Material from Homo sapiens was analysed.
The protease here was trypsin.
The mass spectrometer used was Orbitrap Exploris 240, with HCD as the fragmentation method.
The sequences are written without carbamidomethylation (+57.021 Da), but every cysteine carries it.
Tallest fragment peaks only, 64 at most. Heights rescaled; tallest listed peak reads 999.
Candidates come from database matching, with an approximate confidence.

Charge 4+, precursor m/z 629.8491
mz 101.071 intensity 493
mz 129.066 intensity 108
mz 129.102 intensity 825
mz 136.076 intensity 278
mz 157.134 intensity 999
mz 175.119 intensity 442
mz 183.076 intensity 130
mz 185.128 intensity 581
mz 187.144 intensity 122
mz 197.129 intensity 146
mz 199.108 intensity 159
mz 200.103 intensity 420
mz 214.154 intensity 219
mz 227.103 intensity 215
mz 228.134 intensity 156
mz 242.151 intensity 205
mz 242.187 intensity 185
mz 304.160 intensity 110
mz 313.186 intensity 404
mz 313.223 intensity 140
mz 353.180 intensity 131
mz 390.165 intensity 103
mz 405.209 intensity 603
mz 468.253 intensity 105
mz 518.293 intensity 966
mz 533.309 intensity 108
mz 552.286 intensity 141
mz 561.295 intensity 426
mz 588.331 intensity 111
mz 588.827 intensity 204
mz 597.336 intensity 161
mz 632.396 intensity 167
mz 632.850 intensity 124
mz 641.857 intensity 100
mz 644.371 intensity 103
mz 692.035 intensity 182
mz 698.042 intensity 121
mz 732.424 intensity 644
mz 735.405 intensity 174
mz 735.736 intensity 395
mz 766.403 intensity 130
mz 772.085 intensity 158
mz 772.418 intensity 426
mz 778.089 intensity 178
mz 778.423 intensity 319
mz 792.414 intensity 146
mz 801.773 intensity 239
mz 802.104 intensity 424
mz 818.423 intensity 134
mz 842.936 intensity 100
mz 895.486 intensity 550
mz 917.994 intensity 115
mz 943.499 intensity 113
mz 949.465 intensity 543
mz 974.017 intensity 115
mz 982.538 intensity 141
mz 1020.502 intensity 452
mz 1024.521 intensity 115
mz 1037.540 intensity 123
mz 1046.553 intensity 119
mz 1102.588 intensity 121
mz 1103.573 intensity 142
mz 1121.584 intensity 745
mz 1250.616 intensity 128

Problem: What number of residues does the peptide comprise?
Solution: 21 residues long.

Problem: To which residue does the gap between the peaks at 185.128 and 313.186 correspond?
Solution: The gap amounts to 128.058; the matching residue is glutamine (Q) at residue mass 128.059.

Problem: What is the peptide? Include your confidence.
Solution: LAQIQQAKKEKEPEYTLLTER [high, 99%]

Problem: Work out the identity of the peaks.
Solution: 101.071 immonium Q; 136.076 immonium Y; 157.134 a2; 175.119 y1; 185.128 b2; 199.108 int EP-CO; 200.103 int AQ; 214.154 int QI-CO; 227.103 int EP; 242.151 int QI; 304.160 y2; 313.186 b3; 390.165 int PEY; 405.209 y3; 518.293 y4; 552.286 y9-H2O++; 561.295 y9++; 732.424 y6; 735.405 y18+++; 735.736 y18+++ M+1; 778.089 y19+++; 778.423 y19+++ M+1; 801.773 y20+++; 802.104 y20+++ M+1; 818.423 y13++; 895.486 y7; 917.994 y15++; 943.499 b16++; 1024.521 y8; 1037.540 y17-NH3++; 1102.588 y18++; 1103.573 y9-H2O; 1121.584 y9; 1250.616 y10

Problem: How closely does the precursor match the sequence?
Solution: From the calculated m/z, 629.8484, an error of +1.1 ppm follows.

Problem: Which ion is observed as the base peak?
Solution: At m/z 157.134: a2, corresponding to the first 2 residues (LA), charge 1+, minus CO.

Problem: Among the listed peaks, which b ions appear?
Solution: b2, b3 and b16.